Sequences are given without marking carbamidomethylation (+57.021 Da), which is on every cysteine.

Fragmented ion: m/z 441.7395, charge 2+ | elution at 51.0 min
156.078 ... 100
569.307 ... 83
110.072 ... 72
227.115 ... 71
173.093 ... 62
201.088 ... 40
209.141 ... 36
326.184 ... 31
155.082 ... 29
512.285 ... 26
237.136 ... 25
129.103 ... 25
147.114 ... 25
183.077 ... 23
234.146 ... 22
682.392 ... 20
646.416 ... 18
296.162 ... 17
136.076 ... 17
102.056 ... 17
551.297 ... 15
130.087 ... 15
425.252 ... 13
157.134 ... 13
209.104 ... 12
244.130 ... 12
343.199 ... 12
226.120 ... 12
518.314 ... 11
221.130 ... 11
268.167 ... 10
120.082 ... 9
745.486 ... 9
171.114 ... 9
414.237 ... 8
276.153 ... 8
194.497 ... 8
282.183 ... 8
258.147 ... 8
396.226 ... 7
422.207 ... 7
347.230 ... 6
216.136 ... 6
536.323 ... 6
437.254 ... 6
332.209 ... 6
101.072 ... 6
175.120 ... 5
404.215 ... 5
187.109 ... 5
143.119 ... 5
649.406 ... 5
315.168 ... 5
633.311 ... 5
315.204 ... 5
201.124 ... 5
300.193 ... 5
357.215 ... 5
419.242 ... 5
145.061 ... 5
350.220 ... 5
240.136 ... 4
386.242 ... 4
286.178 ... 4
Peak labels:
mz,ion
156.078,y1 +H
227.115,y2 +A
326.184,y3 +V
425.252,y4 +V
512.285,y5 +S
569.307,y6 +G
682.392,y7 +L
201.088,b2 +EA
209.104,y2-H2O
551.297,y6-H2O
276.153,y6-H2O(2+)
183.077,b2-H2O
296.162,b3-H2O
102.056,a1
173.093,a2
286.178,a3
143.119,internal LG-CO
145.061,internal GS
171.114,internal LG
187.109,internal SV
226.120,internal GSV-H2O
240.136,internal LGS-H2O
244.130,internal GSV
258.147,internal LGS
343.199,internal GSVV
357.215,internal LGSV
110.072,imm. H
Potential peptides:
- EALGSVVAH (confidence 0.99)
Calculated mass: 881.4607 Da
Precursor error: +4.3 ppm
Matched intensity: 63%
Bond coverage: 7 of 8
Protein's organism: Homo sapiens

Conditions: This sample is of Homo sapiens origin. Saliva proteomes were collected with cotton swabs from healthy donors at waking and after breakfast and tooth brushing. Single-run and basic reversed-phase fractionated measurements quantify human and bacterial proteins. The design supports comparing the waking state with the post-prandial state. Recorded for this sample: material: saliva; clinical group: healthy. Peptide fragmentation: HCD.